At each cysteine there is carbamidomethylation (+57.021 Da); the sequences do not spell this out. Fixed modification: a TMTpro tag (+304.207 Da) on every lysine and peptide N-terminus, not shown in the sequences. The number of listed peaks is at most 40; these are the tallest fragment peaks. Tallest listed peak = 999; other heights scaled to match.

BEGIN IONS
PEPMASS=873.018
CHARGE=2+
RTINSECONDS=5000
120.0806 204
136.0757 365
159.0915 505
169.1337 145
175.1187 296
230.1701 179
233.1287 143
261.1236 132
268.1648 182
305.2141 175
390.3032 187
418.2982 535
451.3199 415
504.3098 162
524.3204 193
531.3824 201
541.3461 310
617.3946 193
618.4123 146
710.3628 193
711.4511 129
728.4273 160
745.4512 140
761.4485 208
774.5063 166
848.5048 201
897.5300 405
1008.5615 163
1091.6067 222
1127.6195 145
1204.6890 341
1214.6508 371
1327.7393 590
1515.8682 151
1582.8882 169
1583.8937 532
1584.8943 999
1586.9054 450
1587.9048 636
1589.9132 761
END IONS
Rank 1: LLSTEWGLPGLVR (prob. 99%)
Mods: only the fixed ones
Formula: C75[13C]7H134N18[15N]2O21
Theoretical neutral mass: 1744.0208 Da
Explained intensity: 45%
Bonds covered: 8 of 12
Observed mass: 1744.021 Da
Order not fixed by the main ion series: T4-E5, P9-V12
Ions assigned:
* 159.0915 = W immonium
* 175.1187 = y1
* 268.1648 = int(GLP)
* 305.2141 = whole tag
* 390.3032 = a1
* 418.2982 = b1
* 524.3204 = y5-NH3
* 531.3824 = b2
* 541.3461 = y5
* 618.4123 = b3
* 711.4511 = y7
* 848.5048 = b5
* 897.5300 = y8
* 1008.5615 = y9-H2O
* 1091.6067 = b7
* 1127.6195 = y10
* 1204.6890 = b8
* 1214.6508 = y11
* 1327.7393 = y12

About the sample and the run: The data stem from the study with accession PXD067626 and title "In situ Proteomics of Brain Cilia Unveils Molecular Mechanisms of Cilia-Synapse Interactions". The material is from Mus musculus. The sample: extract: streptavidin-enriched biotinylated proteins; fraction: fraction 11. Enzyme used for proteolysis: trypsin. These are HCD spectra.